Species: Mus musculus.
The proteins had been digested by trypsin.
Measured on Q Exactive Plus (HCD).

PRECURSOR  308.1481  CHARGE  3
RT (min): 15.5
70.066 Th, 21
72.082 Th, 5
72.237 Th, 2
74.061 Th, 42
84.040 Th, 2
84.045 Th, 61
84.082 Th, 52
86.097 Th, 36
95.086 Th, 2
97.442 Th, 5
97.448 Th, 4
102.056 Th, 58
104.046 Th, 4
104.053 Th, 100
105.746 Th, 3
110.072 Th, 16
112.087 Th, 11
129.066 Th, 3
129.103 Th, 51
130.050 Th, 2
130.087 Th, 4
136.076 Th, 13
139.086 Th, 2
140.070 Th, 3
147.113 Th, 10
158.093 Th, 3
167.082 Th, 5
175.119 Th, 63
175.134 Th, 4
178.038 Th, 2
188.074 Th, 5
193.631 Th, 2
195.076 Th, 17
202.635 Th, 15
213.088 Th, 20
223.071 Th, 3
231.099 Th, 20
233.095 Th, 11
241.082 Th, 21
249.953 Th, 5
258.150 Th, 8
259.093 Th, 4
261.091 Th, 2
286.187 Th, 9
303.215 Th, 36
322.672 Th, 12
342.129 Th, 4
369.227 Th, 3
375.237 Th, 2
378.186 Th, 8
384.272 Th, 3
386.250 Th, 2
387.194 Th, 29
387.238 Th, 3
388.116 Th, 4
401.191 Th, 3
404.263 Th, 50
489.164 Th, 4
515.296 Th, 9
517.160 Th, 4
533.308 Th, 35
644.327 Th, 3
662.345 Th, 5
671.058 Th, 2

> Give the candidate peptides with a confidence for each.
MEEETKR
Est. probability: 98%

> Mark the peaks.
m/z 104.053: imm M
m/z 175.119: y1
m/z 84.045: imm E-H2O
m/z 102.056: imm E
m/z 84.082: imm K-NH3
m/z 404.263: y3
m/z 74.061: imm T
m/z 303.215: y2
m/z 533.308: y4
m/z 387.194: y6-H2O^2
m/z 241.082: int(EE-H2O)
m/z 231.099: int(ET)
m/z 213.088: int(ET-H2O)
m/z 202.635: y3^2
m/z 322.672: y5-H2O^2
m/z 233.095: a2
m/z 112.087: imm R-NH3
m/z 286.187: y2-NH3
m/z 515.296: y4-H2O
m/z 258.150: y4-H2O^2
m/z 662.345: y5
m/z 259.093: int(EE)
m/z 158.093: y1-NH3
m/z 387.238: y3-NH3
m/z 386.250: y3-H2O
m/z 193.631: y3-H2O^2
m/z 261.091: b2

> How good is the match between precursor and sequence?
The error is -0.1 ppm, given a calculated m/z of 308.1481.

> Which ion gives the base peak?
At m/z 104.053 the ion is imm M, which denotes the immonium ion of methionine.